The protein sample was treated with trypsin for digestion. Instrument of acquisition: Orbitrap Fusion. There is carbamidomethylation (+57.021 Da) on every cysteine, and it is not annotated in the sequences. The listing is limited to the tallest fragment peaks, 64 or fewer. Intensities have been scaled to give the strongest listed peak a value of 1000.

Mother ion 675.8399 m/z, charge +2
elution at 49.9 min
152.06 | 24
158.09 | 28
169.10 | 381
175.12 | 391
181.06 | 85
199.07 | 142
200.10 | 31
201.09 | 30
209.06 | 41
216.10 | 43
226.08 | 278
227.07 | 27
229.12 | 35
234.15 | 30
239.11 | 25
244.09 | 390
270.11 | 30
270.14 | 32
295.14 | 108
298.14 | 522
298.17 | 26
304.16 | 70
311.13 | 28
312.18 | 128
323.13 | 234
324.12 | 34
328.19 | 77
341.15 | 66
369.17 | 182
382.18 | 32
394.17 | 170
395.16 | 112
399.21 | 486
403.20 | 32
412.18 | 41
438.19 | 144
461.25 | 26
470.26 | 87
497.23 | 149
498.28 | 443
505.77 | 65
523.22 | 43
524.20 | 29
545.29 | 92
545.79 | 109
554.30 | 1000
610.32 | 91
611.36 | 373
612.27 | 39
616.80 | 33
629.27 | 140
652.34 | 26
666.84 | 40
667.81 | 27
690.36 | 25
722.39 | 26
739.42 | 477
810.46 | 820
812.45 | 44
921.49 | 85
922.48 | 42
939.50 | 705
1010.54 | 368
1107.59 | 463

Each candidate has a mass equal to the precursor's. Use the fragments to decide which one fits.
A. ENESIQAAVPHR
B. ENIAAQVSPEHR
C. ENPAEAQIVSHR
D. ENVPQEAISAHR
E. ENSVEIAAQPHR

Answer: C, ENPAEAQIVSHR. b and y ions that find a matching peak: 5 for A, 5 for B, 17 for C, 5 for D and 7 for E.

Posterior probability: 99%
Fragment assignments: 554.30 y10++ | 810.46 y7 | 939.50 y8 | 298.14 int PAE | 399.21 y3 | 739.42 y6 | 1107.59 y10 | 498.28 y4 | 175.12 y1 | 244.09 b2 | 169.10 int PA | 611.36 y5 | 1010.54 y9 | 226.08 b2-H2O | 323.13 b3-H2O | 369.17 int PAEA | 394.17 b4-H2O | 497.23 int PAEAQ | 312.18 y2 | 395.16 b4-NH3 | 545.79 y10-NH3++ | 545.29 y10-H2O++ | 610.32 int PAEAQI | 470.26 y8++ | 921.49 y8-H2O | 341.15 b3 | 505.77 y9++ | 216.10 a2 | 523.22 b5-H2O | 922.48 y8-NH3 | 412.18 b4 | 666.84 p-H2O++ | 612.27 b6 | 324.12 b3-NH3 | 382.18 y3-NH3 | 200.10 int AQ | 201.09 int AE | 524.20 b5-NH3 | 158.09 y1-NH3 | 227.07 b2-NH3 | 461.25 y8-H2O++ | 722.39 y6-NH3